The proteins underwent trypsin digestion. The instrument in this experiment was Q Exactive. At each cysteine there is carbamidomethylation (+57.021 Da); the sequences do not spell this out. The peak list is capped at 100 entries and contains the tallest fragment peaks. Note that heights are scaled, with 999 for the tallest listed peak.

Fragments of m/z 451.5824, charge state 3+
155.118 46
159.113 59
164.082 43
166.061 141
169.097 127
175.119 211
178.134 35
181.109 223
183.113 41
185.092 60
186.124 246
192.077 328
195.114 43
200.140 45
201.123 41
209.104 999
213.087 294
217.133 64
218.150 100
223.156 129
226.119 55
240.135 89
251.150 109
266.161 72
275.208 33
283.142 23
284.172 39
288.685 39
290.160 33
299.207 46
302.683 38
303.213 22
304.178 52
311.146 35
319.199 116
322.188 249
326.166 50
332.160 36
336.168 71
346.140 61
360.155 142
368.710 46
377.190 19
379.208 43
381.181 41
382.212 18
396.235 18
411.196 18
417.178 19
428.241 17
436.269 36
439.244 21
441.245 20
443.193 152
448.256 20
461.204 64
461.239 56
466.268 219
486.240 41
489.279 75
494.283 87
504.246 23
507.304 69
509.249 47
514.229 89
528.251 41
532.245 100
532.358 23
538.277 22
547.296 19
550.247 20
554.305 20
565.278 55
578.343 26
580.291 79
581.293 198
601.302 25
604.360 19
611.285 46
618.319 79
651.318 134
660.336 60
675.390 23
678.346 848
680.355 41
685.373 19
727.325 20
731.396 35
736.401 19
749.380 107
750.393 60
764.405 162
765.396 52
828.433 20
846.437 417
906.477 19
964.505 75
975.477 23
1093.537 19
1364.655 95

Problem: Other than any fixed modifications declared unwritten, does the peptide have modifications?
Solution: No, none to report.

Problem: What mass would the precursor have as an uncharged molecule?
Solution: The m/z less the proton mass (1.00728), all multiplied by 3, is 1351.725 Da.

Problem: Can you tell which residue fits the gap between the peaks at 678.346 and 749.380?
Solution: The step is 71.034; alanine (A) has residue mass 71.037 and matches it.

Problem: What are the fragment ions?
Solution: 169.097 -> int(PA) | 181.109 -> a2 | 185.092 -> int(PD-CO) | 186.124 -> int(GK) | 200.140 -> y2-H2O | 201.123 -> y2-NH3 | 209.104 -> b2 | 213.087 -> int(PD) | 218.150 -> y2 | 223.156 -> int(HI-CO) | 251.150 -> int(HI) | 299.207 -> int(IGK) | 302.683 -> b6²⁺ | 304.178 -> b3-H2O | 319.199 -> y3 | 322.188 -> b3 | 360.155 -> int(PDF) | 379.208 -> b4 | 436.269 -> int(HIGK) | 448.256 -> y4-H2O | 461.204 -> int(PDFT) | 466.268 -> y4 | 507.304 -> b5 | 532.245 -> int(PDFTA) | 581.293 -> y5 | 604.360 -> b6 | 660.336 -> y6-H2O | 675.390 -> b7 | 678.346 -> y6 | 749.380 -> y7 | 828.433 -> y8-H2O | 846.437 -> y8

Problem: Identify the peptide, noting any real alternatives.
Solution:
1. AHIGKPAPDFTAK [99%]

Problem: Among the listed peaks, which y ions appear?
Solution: y2, y3, y4, y5, y6, y7 and y8.

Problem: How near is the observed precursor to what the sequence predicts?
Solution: The m/z calculates to 451.5822, so the error is +0.4 ppm.

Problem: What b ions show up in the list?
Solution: b2, b3, b4, b5, b6 and b7.